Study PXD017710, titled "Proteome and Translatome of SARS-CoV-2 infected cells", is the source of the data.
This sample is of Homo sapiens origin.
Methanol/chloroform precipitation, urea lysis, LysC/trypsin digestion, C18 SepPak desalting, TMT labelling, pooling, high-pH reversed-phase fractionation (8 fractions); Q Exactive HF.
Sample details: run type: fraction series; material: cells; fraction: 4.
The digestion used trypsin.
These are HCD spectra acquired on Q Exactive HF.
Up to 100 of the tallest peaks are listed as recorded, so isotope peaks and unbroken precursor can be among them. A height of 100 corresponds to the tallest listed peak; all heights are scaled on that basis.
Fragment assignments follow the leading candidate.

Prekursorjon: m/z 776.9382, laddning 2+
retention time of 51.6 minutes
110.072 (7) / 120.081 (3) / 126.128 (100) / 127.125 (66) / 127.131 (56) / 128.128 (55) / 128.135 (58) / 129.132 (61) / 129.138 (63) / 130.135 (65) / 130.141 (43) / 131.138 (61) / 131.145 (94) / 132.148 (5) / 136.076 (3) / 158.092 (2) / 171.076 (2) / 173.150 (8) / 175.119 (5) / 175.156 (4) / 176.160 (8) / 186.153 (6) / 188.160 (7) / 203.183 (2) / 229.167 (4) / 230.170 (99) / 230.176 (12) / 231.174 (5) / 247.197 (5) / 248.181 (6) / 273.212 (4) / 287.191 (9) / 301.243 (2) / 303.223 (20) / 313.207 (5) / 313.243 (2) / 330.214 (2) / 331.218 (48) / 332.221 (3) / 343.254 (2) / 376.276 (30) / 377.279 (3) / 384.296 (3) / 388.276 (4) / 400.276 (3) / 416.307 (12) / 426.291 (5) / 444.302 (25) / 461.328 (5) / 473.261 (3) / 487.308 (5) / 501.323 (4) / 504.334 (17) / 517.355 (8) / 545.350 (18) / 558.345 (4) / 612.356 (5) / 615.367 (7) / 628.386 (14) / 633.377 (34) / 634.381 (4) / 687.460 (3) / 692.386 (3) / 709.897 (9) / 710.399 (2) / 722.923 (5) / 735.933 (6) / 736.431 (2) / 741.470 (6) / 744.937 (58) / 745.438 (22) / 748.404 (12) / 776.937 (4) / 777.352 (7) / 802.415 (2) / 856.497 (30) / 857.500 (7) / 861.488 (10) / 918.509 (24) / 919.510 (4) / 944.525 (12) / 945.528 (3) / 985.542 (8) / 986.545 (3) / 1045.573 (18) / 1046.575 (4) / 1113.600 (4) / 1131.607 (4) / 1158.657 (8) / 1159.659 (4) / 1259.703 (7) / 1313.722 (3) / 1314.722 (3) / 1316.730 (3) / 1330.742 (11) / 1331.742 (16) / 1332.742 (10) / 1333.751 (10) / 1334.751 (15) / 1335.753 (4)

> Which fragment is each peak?
reporter 126.13
intact tag 230.17
reporter 131.15
reporter 127.13
reporter 130.14
reporter 129.14
reporter 131.14
reporter 129.13
parent-CH4SO^2 744.94
reporter 128.14
reporter 127.13
reporter 128.13
b1 331.22
reporter 130.14
y3 633.38
y1 376.28
b6-CH4SO 856.50
b2 444.30
parent-CH4SO^2 M+1 745.44
a1 303.22
b3 545.35
y7-CH4SO 1045.57
y2 504.33
b4-CH4SO 628.39
y4 748.40
y6-CH4SO 944.53
a2 416.31
y5 861.49
b7-CH4SO 985.54
y8-CH4SO 1158.66
a3 517.36
b6-CH4SO M+1 857.50
y3-H2O 615.37
b5-CH4SO 741.47
b2-H2O 426.29
y2-NH3 487.31
reporter M+1 132.15
intact tag M+1 231.17
y3 M+1 634.38
y8-CH4SO M+1 1159.66
y7-CH4SO M+1 1046.58
b8-CH4SO 1113.60
parent^2 776.94
y1 M+1 377.28
b1 M+1 332.22
y6-CH4SO M+1 945.53
b7-CH4SO M+1 986.55
b4 692.39

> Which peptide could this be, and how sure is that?
[+229.1629]-TITM[+15.9949]LDEQK[+229.1629]
Match confidence: 0.99

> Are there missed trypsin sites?
Zero.